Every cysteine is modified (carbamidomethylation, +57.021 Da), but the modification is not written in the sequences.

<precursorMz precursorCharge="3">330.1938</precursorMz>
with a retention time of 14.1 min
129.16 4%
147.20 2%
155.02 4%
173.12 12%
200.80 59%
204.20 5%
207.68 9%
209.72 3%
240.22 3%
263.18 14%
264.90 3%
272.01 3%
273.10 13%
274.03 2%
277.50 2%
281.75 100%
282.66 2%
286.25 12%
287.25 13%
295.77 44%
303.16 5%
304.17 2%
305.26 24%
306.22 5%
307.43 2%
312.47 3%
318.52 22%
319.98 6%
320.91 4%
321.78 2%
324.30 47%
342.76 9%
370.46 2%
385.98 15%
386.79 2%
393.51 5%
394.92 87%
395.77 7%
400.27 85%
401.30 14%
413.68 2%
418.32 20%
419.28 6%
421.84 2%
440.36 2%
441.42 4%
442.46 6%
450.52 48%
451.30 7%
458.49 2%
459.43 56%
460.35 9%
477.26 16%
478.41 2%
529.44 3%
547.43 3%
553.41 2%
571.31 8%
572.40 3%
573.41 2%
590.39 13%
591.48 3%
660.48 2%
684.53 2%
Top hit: AEKIELTGK, 99%
Chemical formula: C43H77N11O15 | Monoisotopic mass: 987.5601 Da | Intensity explained: 38% | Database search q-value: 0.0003 | Protein match: Large ribosomal subunit protein uL13 (rplM, P70974) | Position in protein: 60-68 | Organism: Bacillus subtilis | Neutral mass: 987.560 Da | Order taken from the database: none
Labelled peaks: 129.16 (y(1)-H2O), 147.20 (y(1)), 173.12 (a(2)), 204.20 (y(2)), 209.72 (y(4)^2+), 286.25 (b(5)^2+), 287.25 (y(3)-H2O), 305.26 (y(3)), 324.30 (p-H2O^3+), 342.76 (b(6)^2+), 385.98 (y(7)-H2O^2+), 394.92 (y(7)^2+), 418.32 (y(4)), 419.28 (y(4) 13C), 421.84 (b(8)^2+), 459.43 (y(8)^2+), 547.43 (y(5)), 571.31 (b(5)), 572.40 (b(5) 13C), 660.48 (y(6))

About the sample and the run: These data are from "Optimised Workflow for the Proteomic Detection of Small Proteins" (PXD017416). Biological source: Bacillus subtilis subsp. subtilis str. 168. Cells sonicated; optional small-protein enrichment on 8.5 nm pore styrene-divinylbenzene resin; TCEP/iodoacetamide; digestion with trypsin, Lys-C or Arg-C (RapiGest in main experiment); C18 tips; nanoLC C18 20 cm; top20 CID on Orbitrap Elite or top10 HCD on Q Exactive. Conditions of this sample: strain: 168 trp+; material: cells (intracellular proteins); extract: Arg-C digest; method: LTQ Orbitrap Elite, CID. Digestion was done with trypsin. Fragmentation | CID. Fragment masses are of low resolution, good to about 0.5 m/z.